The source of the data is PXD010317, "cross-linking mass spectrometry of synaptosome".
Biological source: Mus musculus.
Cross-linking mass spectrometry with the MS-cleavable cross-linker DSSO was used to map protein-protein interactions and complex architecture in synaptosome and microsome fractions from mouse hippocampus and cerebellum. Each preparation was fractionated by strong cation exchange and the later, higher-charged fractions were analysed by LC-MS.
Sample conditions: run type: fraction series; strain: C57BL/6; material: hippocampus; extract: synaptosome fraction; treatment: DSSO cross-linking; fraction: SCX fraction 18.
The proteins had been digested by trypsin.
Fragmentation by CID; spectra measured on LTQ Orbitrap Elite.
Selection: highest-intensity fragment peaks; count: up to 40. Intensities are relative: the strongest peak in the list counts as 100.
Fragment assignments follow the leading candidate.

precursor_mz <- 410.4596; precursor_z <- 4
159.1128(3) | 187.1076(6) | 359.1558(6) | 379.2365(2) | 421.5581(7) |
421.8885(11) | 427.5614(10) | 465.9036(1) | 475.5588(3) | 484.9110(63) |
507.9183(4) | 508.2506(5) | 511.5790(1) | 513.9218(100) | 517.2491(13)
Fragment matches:
379.2365 → y6 2+
427.5614 → y10 3+
465.9036 → y11 3+ +N(deam)
484.9110 → y12 3+ +G
513.9218 → y13 3+ +S
187.1076 → b2 +VS
359.1558 → b4 +GN(deam)
159.1128 → a2
Leading candidate: VSGN(deam)QHEELQNVRK
How sure: moderate
Alternative assignments: VSGNQ(deam)HEELQNVRK (very low)